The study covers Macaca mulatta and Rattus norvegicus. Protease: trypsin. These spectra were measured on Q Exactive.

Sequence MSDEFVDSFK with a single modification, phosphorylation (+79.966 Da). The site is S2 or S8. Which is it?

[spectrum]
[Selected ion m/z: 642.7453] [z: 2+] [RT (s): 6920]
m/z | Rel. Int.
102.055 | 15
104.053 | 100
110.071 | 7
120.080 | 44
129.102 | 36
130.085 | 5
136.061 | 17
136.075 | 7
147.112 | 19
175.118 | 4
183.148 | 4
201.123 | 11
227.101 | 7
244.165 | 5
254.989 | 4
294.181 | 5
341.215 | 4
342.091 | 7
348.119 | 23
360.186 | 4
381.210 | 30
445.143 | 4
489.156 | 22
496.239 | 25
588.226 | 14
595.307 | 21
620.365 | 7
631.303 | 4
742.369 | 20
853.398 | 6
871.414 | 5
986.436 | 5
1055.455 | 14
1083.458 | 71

S2 is the modified position, so the peptide reads MS[Phospho]DEFVDSFK. Ion(s) y3 at 381.210, y4 at 496.239 and y5 at 595.307: match for S2, no match for S8.

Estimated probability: 99%
Identified fragments:
102.055 → immonium E
104.053 → immonium M
120.080 → immonium F
129.102 → y1-H2O
130.085 → y1-NH3
147.112 → y1
294.181 → y2
381.210 → y3
445.143 → b4-H3PO4
496.239 → y4
595.307 → y5
742.369 → y6
853.398 → y7-H2O
871.414 → y7
986.436 → y8
1055.455 → y9-H3PO4